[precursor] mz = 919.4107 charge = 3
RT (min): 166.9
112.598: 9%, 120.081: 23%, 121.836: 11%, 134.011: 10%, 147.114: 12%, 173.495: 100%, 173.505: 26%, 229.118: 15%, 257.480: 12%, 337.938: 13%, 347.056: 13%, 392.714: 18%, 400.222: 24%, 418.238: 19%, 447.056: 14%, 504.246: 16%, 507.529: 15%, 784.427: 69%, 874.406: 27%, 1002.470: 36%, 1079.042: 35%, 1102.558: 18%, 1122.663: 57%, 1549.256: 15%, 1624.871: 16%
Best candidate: DLFGAEPFDPFNC(+58.01)GAADFPPDIQSK
Probability correct: 60%
Competing matches: anything else (40%)
Precursor neutral mass: 2755.210 Da
Assignments:
120.081 → imm. F
147.114 → y1
229.118 → b2
392.714 → y7(2+)
504.246 → b5
784.427 → y7

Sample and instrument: Biological source: Homo sapiens. Sample conditions: material: immortalized podocytes, streptavidin pulldown; treatment: BioID bait Rac1; genotype: nucleotide-free mutant. Digestion was done with trypsin. The measurements were made on Orbitrap Fusion.